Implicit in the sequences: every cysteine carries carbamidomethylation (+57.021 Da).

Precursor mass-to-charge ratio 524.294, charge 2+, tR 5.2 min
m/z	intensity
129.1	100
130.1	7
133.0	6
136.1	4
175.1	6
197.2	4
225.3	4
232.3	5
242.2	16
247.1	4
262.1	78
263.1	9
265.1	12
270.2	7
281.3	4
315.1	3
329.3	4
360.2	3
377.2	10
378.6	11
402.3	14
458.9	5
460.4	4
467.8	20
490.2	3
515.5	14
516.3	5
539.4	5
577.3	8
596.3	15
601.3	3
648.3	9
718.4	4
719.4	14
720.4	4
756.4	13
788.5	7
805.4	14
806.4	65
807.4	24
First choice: KLTQAETTR
Probability correct: 99%
PTMs: none
Calculated monoisotopic mass: 1046.5720 Da
Matched intensity: 29%
Bond coverage: 5 of 8
From protein: Prophage tail fiber assembly protein homolog TfaE (tfaE, P09153)
Organism: Escherichia coli
Observed mass: 1046.573 Da
What each peak is:
806.4	y7
807.4	y7 13C
242.2	b2
515.5	prec-H2O 2+
377.2	y3
577.3	y5
788.5	y7-H2O
175.1	y1
225.3	b2-NH3
460.4	y8 2+
360.2	y3-NH3

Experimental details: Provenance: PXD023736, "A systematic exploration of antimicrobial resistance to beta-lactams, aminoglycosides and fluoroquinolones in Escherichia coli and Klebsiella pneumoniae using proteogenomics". This one is from Escherichia coli. The sample: material: cell pellet; medium: Mueller-Hinton II broth; time: overnight culture. Digestion enzyme: trypsin. Measured on Orbitrap Fusion Lumos (HCD). Expect fragment mass errors of up to 0.5 m/z.